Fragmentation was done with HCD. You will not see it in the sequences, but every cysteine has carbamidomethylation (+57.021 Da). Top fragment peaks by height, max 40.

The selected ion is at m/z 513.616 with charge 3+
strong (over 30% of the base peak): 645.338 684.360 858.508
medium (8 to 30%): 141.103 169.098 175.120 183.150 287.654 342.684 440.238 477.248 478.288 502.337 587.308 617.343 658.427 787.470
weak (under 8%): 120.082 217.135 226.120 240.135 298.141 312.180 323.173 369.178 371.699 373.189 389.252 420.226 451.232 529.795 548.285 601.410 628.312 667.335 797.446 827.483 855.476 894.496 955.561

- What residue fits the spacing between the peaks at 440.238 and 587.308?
  The peaks are 147.070 apart, matching phenylalanine (F) with residue mass 147.068.

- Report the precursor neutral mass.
  By the relation M = (m/z − 1.00728) × 3, M is 1537.826 Da.

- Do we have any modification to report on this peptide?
  No, none to report.

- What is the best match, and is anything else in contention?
  PPPQGPAPIPFQHR 0.99

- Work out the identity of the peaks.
  y1 at 175.12, y2 at 312.18, y3 at 440.24, y4 at 587.31, y5 at 684.36, y5 2+ at 342.68, y6 at 797.45, y7 at 894.50, b4 at 420.23, b5 at 477.25, b7 at 645.34, b9 at 855.48, y5-NH3 at 667.34, b7-NH3 at 628.31, a7 at 617.34, a9 at 827.48, internal PQ at 226.12, internal PPQ at 323.17, internal PFQ at 373.19, internal PQGPA at 451.23, internal PPQGPA at 548.29, imm. F at 120.08
Likely interfering peptide: APAEGVLTLR/2 at m/z 513.80, with b2 at 169.10, b3 at 240.14, b4 at 369.18, y3 at 389.25, y4 at 502.34, y5 at 601.41, y6 at 658.43, y7 at 787.47, y8 at 858.51, y9 at 955.56